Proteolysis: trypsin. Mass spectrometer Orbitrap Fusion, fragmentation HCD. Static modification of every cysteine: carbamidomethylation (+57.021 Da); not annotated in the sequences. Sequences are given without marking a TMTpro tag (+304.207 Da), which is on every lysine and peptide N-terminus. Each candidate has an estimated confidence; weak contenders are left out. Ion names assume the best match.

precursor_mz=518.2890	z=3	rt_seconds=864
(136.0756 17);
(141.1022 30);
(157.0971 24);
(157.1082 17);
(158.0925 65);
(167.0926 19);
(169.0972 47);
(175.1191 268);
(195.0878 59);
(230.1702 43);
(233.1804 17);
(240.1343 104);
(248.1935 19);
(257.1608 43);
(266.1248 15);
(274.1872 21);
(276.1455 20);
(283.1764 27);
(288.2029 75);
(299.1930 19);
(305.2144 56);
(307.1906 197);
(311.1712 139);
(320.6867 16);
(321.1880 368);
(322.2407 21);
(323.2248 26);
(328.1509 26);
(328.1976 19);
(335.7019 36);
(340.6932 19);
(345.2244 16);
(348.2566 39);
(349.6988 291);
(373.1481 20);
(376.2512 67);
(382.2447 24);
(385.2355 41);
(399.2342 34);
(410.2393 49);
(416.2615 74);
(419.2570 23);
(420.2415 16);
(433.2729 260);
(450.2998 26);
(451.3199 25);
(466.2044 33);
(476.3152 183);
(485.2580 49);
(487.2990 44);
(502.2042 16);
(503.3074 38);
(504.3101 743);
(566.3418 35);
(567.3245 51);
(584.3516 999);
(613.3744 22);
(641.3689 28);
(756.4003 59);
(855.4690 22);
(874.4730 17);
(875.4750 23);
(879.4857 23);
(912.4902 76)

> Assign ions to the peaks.
141.10: internal-PA-CO; 157.10: internal-GV; 157.11: y1-H2O; 158.09: y1-NH3; 167.09: internal-HG-CO; 169.10: internal-PA; 175.12: y1; 195.09: internal-HG; 240.13: internal-PAA; 257.16: y2-NH3; 266.12: internal-GAH; 274.19: y2; 305.21: intact tag; 311.17: internal-PAAA; 321.19: b4(2+); 328.20: y3-NH3; 340.69: b5-H2O(2+); 345.22: y3; 348.26: a1; 349.70: b5(2+); 376.25: b1; 399.23: b6(2+); 410.24: internal-PAAAV; 416.26: y4; 433.27: b2; 476.32: a3; 485.26: b8(2+); 487.30: y5; 504.31: b3; 567.32: y6-NH3; 584.35: y6; 613.37: a4; 641.37: b4; 756.40: y8; 855.47: y9; 912.49: y10

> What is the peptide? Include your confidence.
  AGAHGVGDPAAAVR (0.99)

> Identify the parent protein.
Similar to CLIP-170-related protein (Predicted) (Clip3, A6J9W1), residues 128 to 141.

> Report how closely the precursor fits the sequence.
Calculation gives m/z 518.2887, hence an error of +0.6 ppm.

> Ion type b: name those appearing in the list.
b1, b2, b3, b4, b5, b6 and b8.

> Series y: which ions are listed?
y1, y2, y3, y4, y5, y6, y8, y9 and y10.